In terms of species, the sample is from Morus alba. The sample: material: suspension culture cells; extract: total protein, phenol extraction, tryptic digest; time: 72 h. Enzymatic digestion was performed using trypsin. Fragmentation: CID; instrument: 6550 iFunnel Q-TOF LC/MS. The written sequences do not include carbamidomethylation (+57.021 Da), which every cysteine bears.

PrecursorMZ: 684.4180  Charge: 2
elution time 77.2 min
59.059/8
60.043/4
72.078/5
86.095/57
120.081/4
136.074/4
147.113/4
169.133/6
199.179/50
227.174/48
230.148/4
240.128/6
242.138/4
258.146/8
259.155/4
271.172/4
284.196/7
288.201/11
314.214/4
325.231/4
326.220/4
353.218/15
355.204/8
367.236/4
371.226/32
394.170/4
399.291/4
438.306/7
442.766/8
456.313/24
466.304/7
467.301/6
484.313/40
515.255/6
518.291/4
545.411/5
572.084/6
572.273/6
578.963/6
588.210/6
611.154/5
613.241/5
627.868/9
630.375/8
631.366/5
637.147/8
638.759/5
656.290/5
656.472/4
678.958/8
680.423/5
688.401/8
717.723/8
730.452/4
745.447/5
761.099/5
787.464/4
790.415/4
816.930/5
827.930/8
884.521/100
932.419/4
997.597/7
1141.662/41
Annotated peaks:
y2 +LR	288.201
y4 +TE	518.291
y5 +L	631.366
y6 +G	688.401
y7 +V	787.464
y8 +P	884.521
y8²⁺	442.766
y9 +L	997.597
y11 +GS	1141.662
y12²⁺ +I	627.868
b2 +II	227.174
b3 +G	284.196
b4 +S	371.226
b5 +L	484.313
b7 +PV	680.423
y2-NH3	271.172
b4-H2O	353.218
b5-H2O	466.304
a2	199.179
a5	456.313
immonium S	60.043
immonium V	72.078
immonium L/I	86.095
Proposed peptide: IIGSLPVGLTELR
Probability correct: 99%
Elemental formula: C62H110N16O18; Theoretical neutral mass: 1366.8184 Da; Mass error: +2.2 ppm; Matched intensity: 69%; Order not shown by the fragments: T10-E11, L12-R13